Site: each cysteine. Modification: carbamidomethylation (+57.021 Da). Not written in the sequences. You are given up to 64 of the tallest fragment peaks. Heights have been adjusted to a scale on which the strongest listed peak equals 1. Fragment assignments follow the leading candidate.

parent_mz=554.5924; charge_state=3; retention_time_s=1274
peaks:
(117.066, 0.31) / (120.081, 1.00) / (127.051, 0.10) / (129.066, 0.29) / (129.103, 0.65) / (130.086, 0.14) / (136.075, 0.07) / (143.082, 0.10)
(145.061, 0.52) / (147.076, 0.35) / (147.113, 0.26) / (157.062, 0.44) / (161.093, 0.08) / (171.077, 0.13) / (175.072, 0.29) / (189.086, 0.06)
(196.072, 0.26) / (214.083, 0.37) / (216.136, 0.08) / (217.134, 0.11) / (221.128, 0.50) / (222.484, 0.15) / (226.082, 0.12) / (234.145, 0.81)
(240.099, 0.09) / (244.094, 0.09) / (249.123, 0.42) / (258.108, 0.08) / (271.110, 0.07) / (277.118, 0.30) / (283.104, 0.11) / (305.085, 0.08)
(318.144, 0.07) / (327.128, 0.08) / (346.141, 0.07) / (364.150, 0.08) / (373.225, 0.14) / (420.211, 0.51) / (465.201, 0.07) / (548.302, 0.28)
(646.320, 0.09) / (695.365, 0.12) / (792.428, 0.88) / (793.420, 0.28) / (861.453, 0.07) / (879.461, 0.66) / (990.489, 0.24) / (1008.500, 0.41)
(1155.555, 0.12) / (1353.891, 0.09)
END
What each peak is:
117.066  a(2)
120.081  immonium F
127.051  b(2)-H2O
129.103  y(1)-H2O
130.086  y(1)-NH3
145.061  b(2)
147.076  internal-SS-CO
147.113  y(1)
157.062  internal-SS-H2O
161.093  internal-ST-CO
171.077  internal-ST-H2O
175.072  internal-SS
189.086  internal-ST
214.083  b(3)-H2O
216.136  y(2)-H2O
221.128  internal-TF-CO
234.145  y(2)
249.123  internal-TF
277.118  internal-FE
346.141  internal-FES-H2O
364.150  internal-FES
373.225  internal-PFK
420.211  y(4)
465.201  internal-STFE
548.302  y(5)
646.320  internal-PFKGES
695.365  y(6)
792.428  y(7)
861.453  y(8)-H2O
879.461  y(8)
990.489  y(9)-H2O
1008.500  y(9)
1155.555  y(10)
Candidates: {"GSSSSTFESPFKGESK": "almost certain"}
Mods: none | Theoretical neutral mass: 1660.7580 Da | Mass error: -1.6 ppm | Intensity explained: 83% | From protein: Cytochrome b-c1 complex subunit Rieske, mitochondrial (SMACR_04732, A0A8S8ZFT7) | Protein positions: 114-129 | Order taken from the database: G1-S2, S3-T6, G13-E14

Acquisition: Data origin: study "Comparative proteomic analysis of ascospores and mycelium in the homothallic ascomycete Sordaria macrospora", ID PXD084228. Biological source: Sordaria macrospora. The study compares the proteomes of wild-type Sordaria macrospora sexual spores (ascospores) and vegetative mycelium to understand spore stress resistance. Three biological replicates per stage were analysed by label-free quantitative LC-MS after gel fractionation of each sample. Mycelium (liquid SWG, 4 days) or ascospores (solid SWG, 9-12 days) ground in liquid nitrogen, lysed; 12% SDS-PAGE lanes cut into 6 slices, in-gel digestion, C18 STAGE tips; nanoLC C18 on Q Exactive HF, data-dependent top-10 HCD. Sample conditions: genotype: wild type; medium: SWG medium. Protein cleavage by trypsin. Fragmentation by HCD; spectra measured on Q Exactive HF.